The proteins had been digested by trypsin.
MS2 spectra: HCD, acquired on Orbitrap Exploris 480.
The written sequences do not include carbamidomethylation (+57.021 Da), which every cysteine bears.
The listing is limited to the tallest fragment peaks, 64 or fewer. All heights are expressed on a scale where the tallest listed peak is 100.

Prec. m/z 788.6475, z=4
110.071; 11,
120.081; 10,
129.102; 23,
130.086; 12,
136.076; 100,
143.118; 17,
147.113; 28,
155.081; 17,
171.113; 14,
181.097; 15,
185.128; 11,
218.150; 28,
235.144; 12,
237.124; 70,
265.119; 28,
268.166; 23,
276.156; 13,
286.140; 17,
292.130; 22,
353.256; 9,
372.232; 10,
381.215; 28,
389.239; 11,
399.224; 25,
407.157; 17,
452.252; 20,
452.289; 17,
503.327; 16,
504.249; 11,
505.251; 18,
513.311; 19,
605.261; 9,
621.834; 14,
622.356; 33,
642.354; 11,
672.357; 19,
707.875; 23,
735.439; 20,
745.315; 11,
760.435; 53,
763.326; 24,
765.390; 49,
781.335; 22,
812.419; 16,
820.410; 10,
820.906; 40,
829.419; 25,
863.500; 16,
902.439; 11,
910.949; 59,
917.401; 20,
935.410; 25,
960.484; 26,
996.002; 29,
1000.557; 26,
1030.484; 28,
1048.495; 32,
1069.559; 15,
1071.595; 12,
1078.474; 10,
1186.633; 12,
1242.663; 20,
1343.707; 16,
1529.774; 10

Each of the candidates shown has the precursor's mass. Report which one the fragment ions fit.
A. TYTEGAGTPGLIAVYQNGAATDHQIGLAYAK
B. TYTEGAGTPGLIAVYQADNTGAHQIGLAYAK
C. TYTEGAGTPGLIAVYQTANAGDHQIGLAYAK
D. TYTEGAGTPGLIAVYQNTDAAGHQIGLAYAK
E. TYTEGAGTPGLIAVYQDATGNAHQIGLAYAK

Final answer: E, TYTEGAGTPGLIAVYQDATGNAHQIGLAYAK. Matches among the b and y ions: 18 for A, 21 for B, 18 for C, 18 for D and 24 for E.

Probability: 99%
Matched peaks:
147.113 → y1
218.150 → y2
381.215 → y3
452.252 → y4
622.356 → y6
735.439 → y7
863.500 → y8
1000.557 → y9
1071.595 → y10
1242.663 → y12
621.834 → y12++
1343.707 → y13
672.357 → y13++
707.875 → y14++
1529.774 → y15
765.390 → y15++
829.419 → y16++
910.949 → y17++
960.484 → y18++
996.002 → y19++
265.119 → b2
781.335 → b8
935.410 → b10
1048.495 → b11
129.102 → y1-H2O
130.086 → y1-NH3
820.410 → y16-H2O++
820.906 → y16-NH3++
902.439 → y17-NH3++
605.261 → b6-H2O
763.326 → b8-H2O
917.401 → b10-H2O
1030.484 → b11-H2O
237.124 → a2
143.118 → GL-CO internal
155.081 → PG internal
171.113 → GL internal
185.128 → IA internal
268.166 → PGL internal
292.130 → YQ internal
407.157 → YQD internal
452.289 → PGLIA internal
110.071 → imm H
136.076 → imm Y